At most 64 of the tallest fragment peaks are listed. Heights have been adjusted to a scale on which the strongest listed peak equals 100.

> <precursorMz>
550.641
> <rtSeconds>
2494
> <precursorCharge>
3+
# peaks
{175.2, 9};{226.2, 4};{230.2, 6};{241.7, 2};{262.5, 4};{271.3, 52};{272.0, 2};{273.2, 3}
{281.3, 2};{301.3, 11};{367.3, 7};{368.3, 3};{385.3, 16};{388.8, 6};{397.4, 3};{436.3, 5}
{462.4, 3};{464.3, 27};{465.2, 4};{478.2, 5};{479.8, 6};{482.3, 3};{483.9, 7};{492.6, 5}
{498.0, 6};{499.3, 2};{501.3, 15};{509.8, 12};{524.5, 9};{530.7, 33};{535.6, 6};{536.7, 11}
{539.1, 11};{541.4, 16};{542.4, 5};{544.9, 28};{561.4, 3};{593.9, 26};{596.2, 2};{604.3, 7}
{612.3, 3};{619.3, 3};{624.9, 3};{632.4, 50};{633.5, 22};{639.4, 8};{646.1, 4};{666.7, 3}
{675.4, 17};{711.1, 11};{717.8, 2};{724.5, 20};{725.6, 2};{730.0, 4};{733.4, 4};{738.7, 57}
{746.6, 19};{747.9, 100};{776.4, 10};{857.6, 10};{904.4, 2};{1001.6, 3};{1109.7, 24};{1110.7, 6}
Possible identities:
  (+229.16)-AYPAPQHDRPLR 0.99
Mods: a TMT 6/10/11-plex tag on the N-terminus
Molecular formula: C71[13C]4H117N22[15N]O19
Explained intensity: 52%
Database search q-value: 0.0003
Protein match: Citrate lyase alpha chain (PAPYR_9652, A0ABQ8U7X2)
Location: 690-701
Measured neutral mass: 1648.901 Da
Assignments:
175.2 → y1
271.3 → y4++ or y2-NH3
273.2 → a1
301.3 → b1
385.3 → y3
397.4 → y6++
436.3 → a2
464.3 → b2
465.2 → b2 isotope
498.0 → b7++
509.8 → y8++
541.4 → y4
542.4 → y4 isotope
544.9 → p-H2O+++
561.4 → b3
593.9 → y10++
632.4 → b4
639.4 → y5-NH3
675.4 → y11++
738.7 → b11++
857.6 → b6
1001.6 → y8-NH3
1109.7 → b8
1110.7 → b8 isotope

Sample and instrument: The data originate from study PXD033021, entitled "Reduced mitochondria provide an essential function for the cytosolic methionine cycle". The sample was obtained from Paratrimastix pyriformis. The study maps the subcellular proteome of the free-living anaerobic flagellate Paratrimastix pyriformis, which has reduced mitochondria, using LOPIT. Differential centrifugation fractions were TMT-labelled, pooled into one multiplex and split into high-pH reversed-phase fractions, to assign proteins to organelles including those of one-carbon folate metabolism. Sample conditions: material: cells; tmt channels: differential centrifugation subcellular fractions (LOPIT). Digestion enzyme: trypsin. These are CID spectra acquired on Orbitrap Fusion. Fragment m/z values are accurate only to about 0.5.